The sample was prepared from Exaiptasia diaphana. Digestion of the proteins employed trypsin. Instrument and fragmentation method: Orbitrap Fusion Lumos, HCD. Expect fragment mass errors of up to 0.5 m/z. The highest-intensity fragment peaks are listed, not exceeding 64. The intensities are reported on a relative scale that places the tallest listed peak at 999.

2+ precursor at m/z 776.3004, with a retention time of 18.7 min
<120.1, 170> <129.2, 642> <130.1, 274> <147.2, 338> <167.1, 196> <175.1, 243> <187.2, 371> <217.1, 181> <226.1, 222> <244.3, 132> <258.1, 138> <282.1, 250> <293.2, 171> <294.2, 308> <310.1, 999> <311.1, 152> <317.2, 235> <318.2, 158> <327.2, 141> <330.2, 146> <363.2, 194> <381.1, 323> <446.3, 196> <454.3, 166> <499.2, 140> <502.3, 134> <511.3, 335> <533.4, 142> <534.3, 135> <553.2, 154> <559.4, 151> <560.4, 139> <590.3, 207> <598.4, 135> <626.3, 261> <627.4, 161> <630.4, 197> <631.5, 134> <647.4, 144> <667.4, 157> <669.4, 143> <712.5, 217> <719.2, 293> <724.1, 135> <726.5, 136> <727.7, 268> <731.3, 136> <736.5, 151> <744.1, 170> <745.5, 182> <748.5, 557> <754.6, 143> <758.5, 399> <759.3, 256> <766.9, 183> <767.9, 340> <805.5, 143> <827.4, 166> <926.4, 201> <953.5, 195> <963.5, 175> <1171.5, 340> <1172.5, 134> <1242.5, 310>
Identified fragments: 120.1 is Imm-F | 129.2 is y_1-H2O | 147.2 is y_1 | 282.1 is a_2 | 294.2 is y_2 | 310.1 is b_2 | 363.2 is b_3-H2O | 381.1 is b_3 | 454.3 is y_3 | 511.3 is y_4 | 553.2 is b_5 | 626.3 is y_5 | 667.4 is b_6 | 827.4 is b_7 | 926.4 is b_8 | 1171.5 is y_10 | 1172.5 is y_10 13C | 1242.5 is y_11
ID: DH(cam)AGDNC(cam)VDGC(cam)FK
Confidence: 0.35
Other possibilities: (cam)-DHAGDNC(cam)VDGC(cam)FK (prob. 0.35)
Same sequence; the site is what is uncertain.
Neutral mass: 1550.586 Da